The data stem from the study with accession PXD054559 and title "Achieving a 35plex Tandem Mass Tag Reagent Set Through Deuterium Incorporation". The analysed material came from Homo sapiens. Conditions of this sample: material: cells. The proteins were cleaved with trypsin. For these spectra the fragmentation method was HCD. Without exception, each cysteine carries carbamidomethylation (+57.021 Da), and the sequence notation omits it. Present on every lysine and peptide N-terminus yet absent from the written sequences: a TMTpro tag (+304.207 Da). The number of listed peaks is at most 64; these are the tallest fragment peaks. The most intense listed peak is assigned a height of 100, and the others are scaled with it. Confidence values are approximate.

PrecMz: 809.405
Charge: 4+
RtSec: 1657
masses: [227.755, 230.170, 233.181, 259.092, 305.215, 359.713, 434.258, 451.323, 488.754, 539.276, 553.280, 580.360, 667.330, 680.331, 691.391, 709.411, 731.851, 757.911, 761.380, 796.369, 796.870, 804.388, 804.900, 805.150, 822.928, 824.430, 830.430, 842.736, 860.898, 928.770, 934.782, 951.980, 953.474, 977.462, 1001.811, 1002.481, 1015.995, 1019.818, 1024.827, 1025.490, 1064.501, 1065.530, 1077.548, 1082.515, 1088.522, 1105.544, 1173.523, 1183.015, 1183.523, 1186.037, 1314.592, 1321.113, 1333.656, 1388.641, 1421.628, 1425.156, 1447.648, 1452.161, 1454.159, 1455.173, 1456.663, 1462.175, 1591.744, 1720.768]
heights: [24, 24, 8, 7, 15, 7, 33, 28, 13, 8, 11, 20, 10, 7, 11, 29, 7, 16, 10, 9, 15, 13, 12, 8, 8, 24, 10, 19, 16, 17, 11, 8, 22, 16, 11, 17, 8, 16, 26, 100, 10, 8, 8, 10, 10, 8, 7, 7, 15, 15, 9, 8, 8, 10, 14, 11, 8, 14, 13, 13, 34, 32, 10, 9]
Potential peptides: {"EQREEEVEEEEKEEDEEK": "almost certain"}
Modifications: only the fixed ones | Calculated monoisotopic mass: 3233.5881 Da | Share of listed intensity explained: 49% | Backbone bonds with an ion: 15 of 17 | Taxon: Homo sapiens | Observed mass: 3233.591 Da
Peak identities: internal EE (259.09), whole tag (305.22), b_3(2+) (359.71), b_1 (434.26), y_1 (451.32), b_5(2+) (488.75), b_6(2+) (553.28), y_2 (580.36), b_8(2+) (667.33), y_3-H2O (691.39), y_3 (709.41), b_9(2+) (731.85), y_7(2+) (757.91), b_13(3+) (761.38), b_10(2+) (796.37), b_10(2+) iso1 (796.87), b_14(3+) (804.39), prec-H2O(4+) (804.90), prec-NH3(4+) (805.15), y_4 (824.43), b_4-NH3 (830.43), b_15(3+) (842.74), b_11(2+) (860.90), b_17(3+) (928.77), y_5 (953.47), y_11(2+) (1016.00), y_6-H2O (1064.50), y_12(2+) (1065.53), a_6 (1077.55), y_6 (1082.52), b_6-NH3 (1088.52), b_6 (1105.54), b_8 (1333.66), b_10 (1591.74), b_11 (1720.77)